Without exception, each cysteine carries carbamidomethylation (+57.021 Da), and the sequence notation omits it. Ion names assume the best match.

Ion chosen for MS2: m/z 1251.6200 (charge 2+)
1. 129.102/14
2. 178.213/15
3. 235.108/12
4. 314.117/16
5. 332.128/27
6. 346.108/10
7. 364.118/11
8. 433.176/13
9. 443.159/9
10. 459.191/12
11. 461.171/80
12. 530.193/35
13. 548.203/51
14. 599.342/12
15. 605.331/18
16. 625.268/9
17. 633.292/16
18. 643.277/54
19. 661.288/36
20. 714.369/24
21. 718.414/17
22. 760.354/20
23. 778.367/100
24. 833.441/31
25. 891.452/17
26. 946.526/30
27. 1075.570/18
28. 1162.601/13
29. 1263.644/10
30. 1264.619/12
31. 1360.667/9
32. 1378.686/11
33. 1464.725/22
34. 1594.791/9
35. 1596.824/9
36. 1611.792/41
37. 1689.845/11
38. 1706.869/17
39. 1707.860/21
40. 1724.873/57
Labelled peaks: 235.108 b2; 314.117 int PSM[Oxidation]-18; 332.128 int PSM[Oxidation]; 346.108 int SM[Oxidation]E-18; 364.118 int SM[Oxidation]E; 461.171 int PSM[Oxidation]E; 548.203 int PSM[Oxidation]ES; 605.331 b5; 661.288 int PSM[Oxidation]ESI; 714.369 y7-64; 718.414 b6; 760.354 y7-18; 778.367 y7; 833.441 b7; 891.452 y8; 946.526 b8; 1075.570 b9; 1162.601 b10; 1263.644 b11; 1464.725 b13; 1611.792 b14; 1706.869 b15-18; 1707.860 b15-17; 1724.873 b15
Best candidate: SFIKELDIESTSNFLPSM[Oxidation]ESIV
Confidence: 0.99
Modified residues: oxidation on M18; Molecular formula: C111H176N24O39S; Explained intensity: 74%; Bond coverage: 11 of 21; Measured neutral mass: 2501.225 Da; Order taken from the database: S1-F2, I3-E5, S12-N13, P16-V22

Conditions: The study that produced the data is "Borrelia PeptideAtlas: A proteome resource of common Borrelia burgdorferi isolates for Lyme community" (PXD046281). The sample comes from Borreliella burgdorferi. Recorded for this sample: run type: fraction series; strain: B31-5A4; extract: total proteome, high pH reversed-phase fractionation; fraction: fraction 5.